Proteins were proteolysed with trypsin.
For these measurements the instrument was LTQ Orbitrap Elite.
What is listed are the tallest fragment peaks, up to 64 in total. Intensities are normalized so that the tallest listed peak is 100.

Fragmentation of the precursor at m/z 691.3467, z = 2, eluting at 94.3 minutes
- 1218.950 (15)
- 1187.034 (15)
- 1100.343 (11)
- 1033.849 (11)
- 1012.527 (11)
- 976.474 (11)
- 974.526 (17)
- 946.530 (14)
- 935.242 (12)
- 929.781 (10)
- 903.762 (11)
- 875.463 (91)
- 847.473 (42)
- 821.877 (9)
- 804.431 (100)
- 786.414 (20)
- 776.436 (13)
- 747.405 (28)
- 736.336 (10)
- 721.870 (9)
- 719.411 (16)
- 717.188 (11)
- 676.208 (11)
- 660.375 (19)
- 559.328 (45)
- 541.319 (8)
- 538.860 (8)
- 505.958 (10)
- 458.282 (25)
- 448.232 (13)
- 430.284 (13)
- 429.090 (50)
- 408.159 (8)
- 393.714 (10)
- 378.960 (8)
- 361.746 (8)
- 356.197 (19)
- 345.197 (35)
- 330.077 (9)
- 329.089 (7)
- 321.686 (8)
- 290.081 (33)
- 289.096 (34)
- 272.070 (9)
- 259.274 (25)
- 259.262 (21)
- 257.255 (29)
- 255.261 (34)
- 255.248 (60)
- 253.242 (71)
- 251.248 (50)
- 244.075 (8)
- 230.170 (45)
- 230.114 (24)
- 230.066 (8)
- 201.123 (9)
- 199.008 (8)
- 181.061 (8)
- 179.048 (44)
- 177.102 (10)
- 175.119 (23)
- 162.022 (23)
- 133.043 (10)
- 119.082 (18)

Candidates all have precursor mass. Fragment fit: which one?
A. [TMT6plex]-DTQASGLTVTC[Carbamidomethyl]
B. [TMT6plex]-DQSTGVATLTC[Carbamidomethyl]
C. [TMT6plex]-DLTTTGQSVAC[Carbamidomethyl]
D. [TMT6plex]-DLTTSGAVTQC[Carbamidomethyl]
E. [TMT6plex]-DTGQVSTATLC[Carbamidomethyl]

D. Tally of matched b and y ions: 2 for A, 2 for B, 5 for C, 10 for D and 2 for E.

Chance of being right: 99%
Assigned peaks:
* 133.043 = immonium C(cam)
* 179.048 = y1
* 230.170 = whole tag
* 289.096 = y2-H2O
* 290.081 = y2-NH3
* 345.197 = b1
* 408.159 = y3
* 430.284 = a2
* 458.282 = b2
* 541.319 = b3-H2O
* 559.328 = b3
* 660.375 = b4
* 719.411 = a5
* 747.405 = b5
* 776.436 = a6
* 786.414 = b6-H2O
* 804.431 = b6
* 847.473 = a7
* 875.463 = b7
* 974.526 = b8